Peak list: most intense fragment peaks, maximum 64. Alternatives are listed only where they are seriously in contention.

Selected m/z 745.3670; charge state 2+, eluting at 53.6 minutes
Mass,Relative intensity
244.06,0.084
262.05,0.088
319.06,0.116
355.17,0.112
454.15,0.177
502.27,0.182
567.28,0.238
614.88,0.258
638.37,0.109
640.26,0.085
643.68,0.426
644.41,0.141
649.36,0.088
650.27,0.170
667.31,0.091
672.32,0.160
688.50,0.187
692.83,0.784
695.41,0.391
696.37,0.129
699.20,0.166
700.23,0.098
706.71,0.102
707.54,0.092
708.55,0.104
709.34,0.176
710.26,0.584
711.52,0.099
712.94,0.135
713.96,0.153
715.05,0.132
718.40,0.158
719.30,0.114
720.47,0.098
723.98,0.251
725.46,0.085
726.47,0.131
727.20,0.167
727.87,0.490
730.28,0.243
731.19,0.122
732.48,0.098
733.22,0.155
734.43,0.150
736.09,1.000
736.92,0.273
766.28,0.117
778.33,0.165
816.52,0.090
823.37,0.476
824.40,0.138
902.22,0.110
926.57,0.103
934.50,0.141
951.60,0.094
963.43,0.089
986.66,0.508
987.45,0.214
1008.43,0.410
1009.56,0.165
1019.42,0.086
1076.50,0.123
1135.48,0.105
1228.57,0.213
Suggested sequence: (cam)-GFGYGQGAGALVHAQ
Estimated probability: 0.25
Matched peaks:
355.17 → y3
454.15 → y4
567.28 → y5
638.37 → y6
695.41 → y7
766.28 → y8
823.37 → y9
1008.43 → y11
1228.57 → y13
614.88 → y13++
688.50 → y14++
262.05 → b2
319.06 → b3
667.31 → b6
1135.48 → b12
244.06 → b2-H2O
650.27 → b6-NH3
778.33 → b8-NH3
1019.42 → b11-NH3
736.09 → precursor-H2O++
696.37 → y7 isotope
824.40 → y9 isotope
1009.56 → y11 isotope

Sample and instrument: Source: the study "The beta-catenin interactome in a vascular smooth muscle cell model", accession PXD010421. The material is from Rattus norvegicus. Sample conditions: strain: A10 (ATCC CRL-1476); material: aortic vascular smooth muscle cells; medium: high glucose DMEM with 10% fetal bovine serum; treatment: rabbit serum control pull-down; extract: immunoprecipitate eluate. Protease: trypsin. Measured on LTQ Orbitrap Elite (CID). Low-resolution MS/MS; allow 0.5 m/z on fragment masses.